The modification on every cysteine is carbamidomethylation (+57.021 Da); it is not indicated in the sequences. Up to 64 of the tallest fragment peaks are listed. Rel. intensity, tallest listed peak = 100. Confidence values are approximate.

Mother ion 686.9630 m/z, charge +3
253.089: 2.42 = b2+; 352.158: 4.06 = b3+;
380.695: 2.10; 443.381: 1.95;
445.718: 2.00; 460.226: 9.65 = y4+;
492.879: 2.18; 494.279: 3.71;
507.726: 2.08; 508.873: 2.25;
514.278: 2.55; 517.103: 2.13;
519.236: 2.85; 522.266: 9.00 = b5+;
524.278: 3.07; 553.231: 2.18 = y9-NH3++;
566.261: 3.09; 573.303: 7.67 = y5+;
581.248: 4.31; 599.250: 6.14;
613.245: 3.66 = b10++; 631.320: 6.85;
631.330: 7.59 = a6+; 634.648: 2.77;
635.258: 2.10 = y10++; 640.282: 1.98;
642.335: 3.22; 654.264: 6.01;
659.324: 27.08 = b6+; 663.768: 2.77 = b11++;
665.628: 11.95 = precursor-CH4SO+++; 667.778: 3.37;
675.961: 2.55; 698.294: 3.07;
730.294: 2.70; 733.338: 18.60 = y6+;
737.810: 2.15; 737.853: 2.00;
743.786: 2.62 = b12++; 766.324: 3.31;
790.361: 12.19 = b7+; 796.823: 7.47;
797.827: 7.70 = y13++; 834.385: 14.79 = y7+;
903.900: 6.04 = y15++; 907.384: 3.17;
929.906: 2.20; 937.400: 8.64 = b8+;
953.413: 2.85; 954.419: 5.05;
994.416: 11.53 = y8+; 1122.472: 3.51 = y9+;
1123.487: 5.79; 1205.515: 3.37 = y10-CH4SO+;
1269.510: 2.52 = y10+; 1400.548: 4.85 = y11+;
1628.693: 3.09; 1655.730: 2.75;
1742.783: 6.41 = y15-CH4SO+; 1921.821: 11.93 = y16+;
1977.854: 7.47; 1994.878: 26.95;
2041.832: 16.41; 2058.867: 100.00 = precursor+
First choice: HDVLGHMM[Oxidation]QCTCLGNNR [99%]
Modifications: oxidation on M8 | Elemental formula: C80H131N29O27S4 | Calculated monoisotopic mass: 2057.8652 Da | Mass error: +1.0 ppm | Intensity explained: 65% | Observed mass: 2057.867 Da | Order taken from the database: G14-R17

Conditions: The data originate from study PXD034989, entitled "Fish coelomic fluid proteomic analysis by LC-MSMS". The enzyme used for digestion was trypsin. Mass spectrometer: timsTOF Pro.